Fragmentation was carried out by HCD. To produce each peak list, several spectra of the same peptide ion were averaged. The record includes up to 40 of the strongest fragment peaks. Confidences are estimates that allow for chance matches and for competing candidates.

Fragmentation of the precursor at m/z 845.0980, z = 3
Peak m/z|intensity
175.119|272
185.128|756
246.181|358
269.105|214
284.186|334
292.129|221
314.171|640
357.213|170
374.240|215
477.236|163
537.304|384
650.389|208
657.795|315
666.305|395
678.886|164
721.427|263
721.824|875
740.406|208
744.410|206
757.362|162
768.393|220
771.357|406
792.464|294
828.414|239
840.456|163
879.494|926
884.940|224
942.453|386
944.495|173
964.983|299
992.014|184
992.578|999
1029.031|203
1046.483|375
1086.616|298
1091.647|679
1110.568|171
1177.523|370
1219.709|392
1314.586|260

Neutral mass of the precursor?
Using (m/z − 1.00728) × 3, the mass is 2532.272 Da.

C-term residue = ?
Lysine (K).

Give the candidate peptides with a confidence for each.
LAEYKYYDMHQVISAALYQVK
Conf.: very high

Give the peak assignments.
185.128 is b2 | 246.181 is y2 | 269.105 is MH internal | 292.129 is YQ internal | 314.171 is b3 | 357.213 is y3-NH3 | 374.240 is y3 | 477.236 is b4 | 537.304 is y4 | 650.389 is y5 | 657.795 is b10^2 | 678.886 is y12^2 | 721.427 is y6 | 721.824 is b11^2 | 740.406 is a6 | 744.410 is y13^2 | 768.393 is b6 | 771.357 is b12^2 | 792.464 is y7 | 879.494 is y8 | 942.453 is b16^2 | 964.983 is y16^2 | 992.578 is y9 | 1029.031 is y17^2 | 1046.483 is b8 | 1091.647 is y10 | 1110.568 is y18^2 | 1177.523 is b9 | 1219.709 is y11 | 1314.586 is b10

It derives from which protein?
UDP-galactopyranose mutase (glf, P37747), residues 341 to 361.

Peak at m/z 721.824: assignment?
m/z 721.824 = b11^2; the first 11 residues (LAEYKYYDMHQ), charge 2+.

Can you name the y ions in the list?
y2, y3, y4, y5, y6, y7, y8, y9, y10, y11, y12, y13, y16, y17 and y18.

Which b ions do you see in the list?
b2, b3, b4, b6, b8, b9, b10, b11, b12 and b16.